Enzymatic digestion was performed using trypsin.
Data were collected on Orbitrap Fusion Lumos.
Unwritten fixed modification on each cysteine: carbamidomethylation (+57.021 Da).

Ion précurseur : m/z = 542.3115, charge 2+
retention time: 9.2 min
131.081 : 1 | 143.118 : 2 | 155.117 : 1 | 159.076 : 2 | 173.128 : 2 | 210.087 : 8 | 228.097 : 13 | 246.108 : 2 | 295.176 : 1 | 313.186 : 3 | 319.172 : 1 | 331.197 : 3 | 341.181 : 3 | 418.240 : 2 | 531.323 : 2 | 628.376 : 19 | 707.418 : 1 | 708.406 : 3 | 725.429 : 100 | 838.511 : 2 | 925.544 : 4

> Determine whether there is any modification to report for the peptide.
Nope.

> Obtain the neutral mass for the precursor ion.
1082.608 Da; that is (m/z − 1.00728) times 2.

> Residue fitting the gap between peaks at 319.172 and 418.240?
The match is valine (V): gap 99.068, residue mass 99.068.

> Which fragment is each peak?
725.429 [y7], 628.376 [y6], 228.097 [b3-H2O], 925.544 [y9], 341.181 [b4-H2O], 708.406 [y7-NH3], 418.240 [y4], 246.108 [b3], 838.511 [y8], 159.076 [b2], 531.323 [y5], 131.081 [a2], 319.172 [y3], 707.418 [y7-H2O]

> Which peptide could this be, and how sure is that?
ASSLPPIVGSR (confident)

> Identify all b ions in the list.
b2 and b3.

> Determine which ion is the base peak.
The annotation at m/z 725.429 is y7, which stands for the last 7 residues (PPIVGSR), charge 1+.